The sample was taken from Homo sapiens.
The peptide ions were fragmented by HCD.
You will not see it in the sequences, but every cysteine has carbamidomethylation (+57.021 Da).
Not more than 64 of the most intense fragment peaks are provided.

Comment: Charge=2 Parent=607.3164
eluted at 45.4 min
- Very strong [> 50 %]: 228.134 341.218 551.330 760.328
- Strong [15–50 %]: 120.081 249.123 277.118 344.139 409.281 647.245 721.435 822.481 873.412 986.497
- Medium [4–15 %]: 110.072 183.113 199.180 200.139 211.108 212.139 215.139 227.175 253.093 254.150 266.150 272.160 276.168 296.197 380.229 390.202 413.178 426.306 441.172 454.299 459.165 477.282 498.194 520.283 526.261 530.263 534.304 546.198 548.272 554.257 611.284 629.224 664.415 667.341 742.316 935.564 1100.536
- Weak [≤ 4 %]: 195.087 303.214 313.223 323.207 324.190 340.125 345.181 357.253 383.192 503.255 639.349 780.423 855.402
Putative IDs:
1. LNLIITSDHGM (prob. 0.99)
Modifications: none | Chemical formula: C52H88N14O17S | Calculated monoisotopic mass: 1212.6173 Da | Mass error: +0.8 ppm | Bond coverage: 8 of 10 | Precursor neutral mass: 1212.618 Da
Assignments: 110.072: immonium H, 195.087: int HG, 199.180: int LI-CO, 200.139: a2, 211.108: b2-NH3, 215.139: int IT, 227.175: int LI, 228.134: b2, 253.093: int DH, 313.223: a3, 323.207: b3-H2O, 324.190: b3-NH3, 340.125: int SDH, 341.218: b3, 344.139: y3, 426.306: a4, 441.172: int TSDH, 454.299: b4, 459.165: y4, 546.198: y5, 647.245: y6, 742.316: y7-H2O, 760.328: y7, 855.402: y8-H2O, 873.412: y8, 986.497: y9, 1100.536: y10